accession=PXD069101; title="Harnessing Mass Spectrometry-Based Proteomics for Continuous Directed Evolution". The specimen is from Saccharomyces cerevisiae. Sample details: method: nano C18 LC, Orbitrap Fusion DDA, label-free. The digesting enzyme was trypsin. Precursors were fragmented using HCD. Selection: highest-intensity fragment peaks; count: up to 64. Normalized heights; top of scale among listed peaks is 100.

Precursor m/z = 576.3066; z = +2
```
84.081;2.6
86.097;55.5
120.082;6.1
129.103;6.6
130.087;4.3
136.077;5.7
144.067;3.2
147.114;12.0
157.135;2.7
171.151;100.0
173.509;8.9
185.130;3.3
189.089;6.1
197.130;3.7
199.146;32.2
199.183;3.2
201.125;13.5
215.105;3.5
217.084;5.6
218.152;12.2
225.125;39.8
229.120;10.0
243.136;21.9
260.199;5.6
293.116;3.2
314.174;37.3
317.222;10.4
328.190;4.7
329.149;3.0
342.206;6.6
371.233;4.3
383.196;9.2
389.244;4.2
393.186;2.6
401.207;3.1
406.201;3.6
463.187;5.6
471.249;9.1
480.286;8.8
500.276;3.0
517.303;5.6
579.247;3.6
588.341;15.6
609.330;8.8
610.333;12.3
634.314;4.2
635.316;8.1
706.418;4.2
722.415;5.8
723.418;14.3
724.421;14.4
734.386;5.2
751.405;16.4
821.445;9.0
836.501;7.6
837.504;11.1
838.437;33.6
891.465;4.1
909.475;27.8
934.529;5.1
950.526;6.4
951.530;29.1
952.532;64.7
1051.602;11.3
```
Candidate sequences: {"[Acetyl]-SIASYAQELK": "99%"}
Modified residues: acetylation on the N-terminus
Molecular formula: C51H82N12O18
Matched intensity: 40%
Organism: Saccharomyces cerevisiae
Measured neutral mass: 1150.599 Da
Stretches of unproven order: S1-I2
Fragment matches:
```
84.081;2.6 immonium K-NH3
86.097;55.5 immonium L/I
120.082;6.1 unassigned
129.103;6.6 y1-H2O
130.087;4.3 y1-NH3
136.077;5.7 immonium Y
144.067;3.2 unassigned
147.114;12.0 y1
157.135;2.7 unassigned
171.151;100.0 unassigned
173.509;8.9 unassigned
185.130;3.3 unassigned
189.089;6.1 unassigned
197.130;3.7 unassigned
199.146;32.2 unassigned
199.183;3.2 unassigned
201.125;13.5 unassigned
215.105;3.5 unassigned
217.084;5.6 unassigned
218.152;12.2 unassigned
225.125;39.8 b2-H2O
229.120;10.0 unassigned
243.136;21.9 b2
260.199;5.6 y2
293.116;3.2 unassigned
314.174;37.3 b3
317.222;10.4 unassigned
328.190;4.7 unassigned
329.149;3.0 int(AQE)
342.206;6.6 unassigned
371.233;4.3 y3-H2O
383.196;9.2 b4-H2O
389.244;4.2 y3
393.186;2.6 unassigned
401.207;3.1 b4
406.201;3.6 unassigned
463.187;5.6 unassigned
471.249;9.1 unassigned
480.286;8.8 unassigned
500.276;3.0 y4-NH3
517.303;5.6 y4
579.247;3.6 unassigned
588.341;15.6 y5
609.330;8.8 unassigned
610.333;12.3 unassigned
634.314;4.2 unassigned
635.316;8.1 unassigned
706.418;4.2 unassigned
722.415;5.8 unassigned
723.418;14.3 unassigned
724.421;14.4 unassigned
734.386;5.2 y6-NH3
751.405;16.4 y6
821.445;9.0 unassigned
836.501;7.6 unassigned
837.504;11.1 unassigned
838.437;33.6 y7
891.465;4.1 y8-H2O
909.475;27.8 y8
934.529;5.1 unassigned
950.526;6.4 unassigned
951.530;29.1 unassigned
952.532;64.7 unassigned
1051.602;11.3 unassigned
```